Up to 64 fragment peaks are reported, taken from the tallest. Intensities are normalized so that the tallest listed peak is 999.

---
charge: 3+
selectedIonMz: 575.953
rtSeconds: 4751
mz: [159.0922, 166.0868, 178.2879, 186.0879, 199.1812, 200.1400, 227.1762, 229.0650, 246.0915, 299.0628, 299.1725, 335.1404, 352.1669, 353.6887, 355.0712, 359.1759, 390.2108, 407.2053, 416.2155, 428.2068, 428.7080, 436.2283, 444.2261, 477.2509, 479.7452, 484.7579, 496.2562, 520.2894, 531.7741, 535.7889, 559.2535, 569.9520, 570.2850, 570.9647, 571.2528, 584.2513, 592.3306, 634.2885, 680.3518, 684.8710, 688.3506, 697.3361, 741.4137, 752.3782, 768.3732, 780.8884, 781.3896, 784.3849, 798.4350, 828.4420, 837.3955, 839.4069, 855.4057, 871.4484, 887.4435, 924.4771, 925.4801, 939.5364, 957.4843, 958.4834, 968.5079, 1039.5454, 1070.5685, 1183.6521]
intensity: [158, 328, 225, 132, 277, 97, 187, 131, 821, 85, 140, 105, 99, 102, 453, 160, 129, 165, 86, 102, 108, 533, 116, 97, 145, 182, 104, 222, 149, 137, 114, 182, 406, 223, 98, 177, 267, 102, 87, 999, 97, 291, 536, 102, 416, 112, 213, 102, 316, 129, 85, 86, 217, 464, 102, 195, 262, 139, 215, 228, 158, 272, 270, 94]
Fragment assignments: 166.0868 -> y1 | 352.1669 -> y2 | 871.4484 -> y7 | 436.2283 -> y7 2+ | 958.4834 -> y8 | 479.7452 -> y8 2+ | 584.2513 -> b5 | 697.3361 -> b6 | 768.3732 -> b7 | 855.4057 -> b8 | 428.2068 -> b8 2+ | 780.8884 -> b14 2+ | 837.3955 -> b8-H2O | 569.9520 -> p-H2O 3+ | 407.2053 -> PTAH internal | 520.2894 -> PTAHI internal | 159.0922 -> immonium W | 428.7080 -> b8 2+ 13C
Best match: M[Oxidation]GHIELASPTAHIWF
Reliability: 70%
Close rivals: MGH[Oxidation]IELASPTAHIWF, probability 5%
Too few site-determining ions to place the modification firmly.
Measured neutral mass: 1724.837 Da

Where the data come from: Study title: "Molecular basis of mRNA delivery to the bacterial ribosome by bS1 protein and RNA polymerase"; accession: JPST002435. organism=Escherichia coli. The sample: fraction: peptide SEC fraction 10. The peptides result from digestion with trypsin. Instrument and fragmentation method: Orbitrap Fusion Lumos, HCD.